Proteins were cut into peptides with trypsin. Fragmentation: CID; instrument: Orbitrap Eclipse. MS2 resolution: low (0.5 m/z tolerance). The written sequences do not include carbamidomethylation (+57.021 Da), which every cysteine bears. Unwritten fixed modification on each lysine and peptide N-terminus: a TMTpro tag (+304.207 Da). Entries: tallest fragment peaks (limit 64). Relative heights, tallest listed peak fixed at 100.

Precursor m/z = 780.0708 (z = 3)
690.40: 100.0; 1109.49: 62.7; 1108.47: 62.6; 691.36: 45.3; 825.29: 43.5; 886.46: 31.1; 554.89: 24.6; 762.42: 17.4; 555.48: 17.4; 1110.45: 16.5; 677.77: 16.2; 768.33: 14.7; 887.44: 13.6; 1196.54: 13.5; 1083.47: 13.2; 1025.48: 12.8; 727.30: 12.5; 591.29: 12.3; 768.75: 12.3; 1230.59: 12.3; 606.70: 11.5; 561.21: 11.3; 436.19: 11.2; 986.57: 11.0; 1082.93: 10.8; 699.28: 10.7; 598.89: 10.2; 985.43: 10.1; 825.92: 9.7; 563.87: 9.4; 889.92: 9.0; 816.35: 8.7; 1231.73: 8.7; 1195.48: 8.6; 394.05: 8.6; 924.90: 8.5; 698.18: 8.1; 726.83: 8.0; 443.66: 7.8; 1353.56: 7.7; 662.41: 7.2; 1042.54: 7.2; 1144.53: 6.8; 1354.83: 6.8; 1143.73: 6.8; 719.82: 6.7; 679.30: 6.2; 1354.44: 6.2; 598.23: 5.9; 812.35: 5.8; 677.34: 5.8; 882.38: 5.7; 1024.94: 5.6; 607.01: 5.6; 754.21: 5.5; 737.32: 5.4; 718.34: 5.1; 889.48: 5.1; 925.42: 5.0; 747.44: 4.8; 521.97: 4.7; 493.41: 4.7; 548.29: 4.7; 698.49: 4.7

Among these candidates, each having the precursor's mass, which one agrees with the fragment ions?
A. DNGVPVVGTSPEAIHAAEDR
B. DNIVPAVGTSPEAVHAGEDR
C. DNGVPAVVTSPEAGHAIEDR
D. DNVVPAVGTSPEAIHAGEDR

The answer is A. Per candidate, the matched b and y ions number 22 for A, 2 for B, 6 for C and 4 for D.

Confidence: 99%
Annotation: 554.89 is y10^2 | 561.21 is y5 | 591.29 is b3 | 598.23 is y11^2 | 662.41 is a4 | 677.77 is y13^2 | 690.40 is b4 | 691.36 is b4+i | 698.18 is y6 | 719.82 is b12-H2O^2 | 727.30 is y14^2 | 825.29 is y16^2 | 882.38 is y8 | 886.46 is b6 | 887.44 is b6+i | 889.92 is b15^2 | 924.90 is b16^2 | 985.43 is b7 | 1024.94 is b18^2 | 1042.54 is b8 | 1082.93 is b19^2 | 1108.47 is y10 | 1143.73 is b9 | 1195.48 is y11 | 1230.59 is b10 | 1231.73 is b10+i | 1353.56 is y13 | 1354.44 is y13+i